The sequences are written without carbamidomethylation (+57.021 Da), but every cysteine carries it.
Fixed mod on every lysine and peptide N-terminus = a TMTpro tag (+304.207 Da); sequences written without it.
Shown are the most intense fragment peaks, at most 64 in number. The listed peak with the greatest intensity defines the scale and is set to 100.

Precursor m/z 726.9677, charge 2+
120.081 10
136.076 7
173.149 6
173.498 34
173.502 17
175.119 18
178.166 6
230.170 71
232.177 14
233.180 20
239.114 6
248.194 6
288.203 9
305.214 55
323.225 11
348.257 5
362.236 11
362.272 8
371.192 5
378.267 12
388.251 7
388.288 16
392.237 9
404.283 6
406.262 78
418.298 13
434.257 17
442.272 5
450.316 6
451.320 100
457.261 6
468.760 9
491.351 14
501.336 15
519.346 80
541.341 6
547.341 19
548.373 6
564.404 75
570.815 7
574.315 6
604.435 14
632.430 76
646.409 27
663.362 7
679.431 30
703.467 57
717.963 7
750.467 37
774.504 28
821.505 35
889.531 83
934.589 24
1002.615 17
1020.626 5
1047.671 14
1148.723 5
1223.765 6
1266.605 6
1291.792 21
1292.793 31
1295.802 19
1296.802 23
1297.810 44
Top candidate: TLLAADLK
Confidence: very high, 99%
Runners-up: none found
PTMs: only the fixed ones | Theoretical neutral mass: 1451.9209 Da | Cleavages seen: 7 of 7 | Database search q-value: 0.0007 | From protein: Sodium-independent sulfate anion transporter (Slc26a11, F1M067) | Position in protein: 541-548 | Organism: Rattus norvegicus | Observed mass: 1451.921 Da | Order taken from the database: none
Identified fragments:
120.081 10 n/a
136.076 7 n/a
173.149 6 n/a
173.498 34 n/a
173.502 17 n/a
175.119 18 n/a
178.166 6 n/a
230.170 71 n/a
232.177 14 n/a
233.180 20 n/a
239.114 6 n/a
248.194 6 n/a
288.203 9 n/a
305.214 55 tag ion
323.225 11 n/a
348.257 5 n/a
362.236 11 n/a
362.272 8 n/a
371.192 5 internal-LAAD
378.267 12 a1
388.251 7 n/a
388.288 16 n/a
392.237 9 n/a
404.283 6 n/a
406.262 78 b1
418.298 13 n/a
434.257 17 n/a
442.272 5 n/a
450.316 6 n/a
451.320 100 y1
457.261 6 n/a
468.760 9 n/a
491.351 14 a2
501.336 15 b2-18
519.346 80 b2
541.341 6 n/a
547.341 19 n/a
548.373 6 n/a
564.404 75 y2
570.815 7 n/a
574.315 6 n/a
604.435 14 a3
632.430 76 b3
646.409 27 n/a
663.362 7 n/a
679.431 30 y3
703.467 57 b4
717.963 7 precursor-18^2
750.467 37 y4
774.504 28 b5
821.505 35 y5
889.531 83 b6
934.589 24 y6
1002.615 17 b7
1020.626 5 n/a
1047.671 14 y7
1148.723 5 n/a
1223.765 6 n/a
1266.605 6 n/a
1291.792 21 n/a
1292.793 31 n/a
1295.802 19 n/a
1296.802 23 n/a
1297.810 44 n/a

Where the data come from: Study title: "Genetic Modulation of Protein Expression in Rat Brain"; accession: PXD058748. The sample was sourced from Rattus norvegicus. Sample details: material: whole brain. The protease used was trypsin. Setup: Orbitrap Fusion, HCD.